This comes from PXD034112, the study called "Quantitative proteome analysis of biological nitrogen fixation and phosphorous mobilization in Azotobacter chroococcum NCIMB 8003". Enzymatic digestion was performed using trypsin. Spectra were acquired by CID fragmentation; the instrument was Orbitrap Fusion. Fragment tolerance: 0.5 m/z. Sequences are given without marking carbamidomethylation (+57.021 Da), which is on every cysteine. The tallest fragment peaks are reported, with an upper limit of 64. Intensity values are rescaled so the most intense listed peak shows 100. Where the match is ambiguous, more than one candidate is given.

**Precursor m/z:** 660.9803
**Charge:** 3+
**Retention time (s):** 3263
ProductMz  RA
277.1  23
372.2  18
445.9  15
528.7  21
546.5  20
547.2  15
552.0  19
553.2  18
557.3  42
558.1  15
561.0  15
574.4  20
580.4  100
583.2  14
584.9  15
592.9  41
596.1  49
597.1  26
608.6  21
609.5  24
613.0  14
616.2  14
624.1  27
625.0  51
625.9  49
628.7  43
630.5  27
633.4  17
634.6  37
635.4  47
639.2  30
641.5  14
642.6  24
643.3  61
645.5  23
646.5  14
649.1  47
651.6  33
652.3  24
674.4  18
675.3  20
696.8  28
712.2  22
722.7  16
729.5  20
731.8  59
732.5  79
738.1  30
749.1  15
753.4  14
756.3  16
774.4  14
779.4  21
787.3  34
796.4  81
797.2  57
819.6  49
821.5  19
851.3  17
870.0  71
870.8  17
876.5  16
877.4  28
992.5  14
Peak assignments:
696.8  y6
557.3  y10++
592.9  y11++
674.4  y12++
796.4  y14++
870.0  y15++
634.6  b5
643.3  b11++
729.5  b13++
Best hit: ELFEDYAGGM(ox)RDGYTLK - secure
Modifications: oxidation on M10
Calculated monoisotopic mass: 1979.8935 Da
Error: +12.9 ppm
Neutral mass: 1979.919 Da
Stretches of unproven order: E1-L2, E4-D5, G8-R11, D12-G13, Y14-K17